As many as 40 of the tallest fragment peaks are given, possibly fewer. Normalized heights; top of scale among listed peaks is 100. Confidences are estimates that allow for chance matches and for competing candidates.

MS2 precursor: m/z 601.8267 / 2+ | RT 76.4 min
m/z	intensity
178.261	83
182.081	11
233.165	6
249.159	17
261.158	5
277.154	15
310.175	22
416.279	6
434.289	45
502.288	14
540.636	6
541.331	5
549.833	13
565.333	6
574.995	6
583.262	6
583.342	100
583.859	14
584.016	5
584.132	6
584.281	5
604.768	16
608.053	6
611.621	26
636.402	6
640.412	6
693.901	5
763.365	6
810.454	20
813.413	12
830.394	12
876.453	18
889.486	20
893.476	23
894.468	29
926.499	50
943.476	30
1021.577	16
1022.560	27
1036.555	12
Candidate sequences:
- YLLENFIKY - 95%
Monoisotopic mass: 1201.6383 Da | Precursor error: +0.4 ppm | Backbone bonds with an ion: 4 of 8 | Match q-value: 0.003 | Protein match: Ectonucleoside triphosphate diphosphohydrolase 2 (ENTPD2, Q9Y5L3) | Residues: 175-183 | Organism: Homo sapiens | Observed mass: 1201.639 Da | Residues the ladder does not order: Y1-L2, E4-I7
Fragment assignments:
- y1, 182.081
- y2, 310.175
- y6, 813.413
- y7, 926.499
- b2, 277.154
- b7, 893.476
- b8, 1021.577
- y8-NH3, 1022.560
- b6-NH3, 763.365
- b7-NH3, 876.453
- b8-H2O++, 502.288
- a2, 249.159

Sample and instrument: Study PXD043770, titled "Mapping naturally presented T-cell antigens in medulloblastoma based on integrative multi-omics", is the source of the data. Organism of origin: Homo sapiens. Protease: none. Spectra were recorded on Orbitrap Fusion Lumos using CID fragmentation.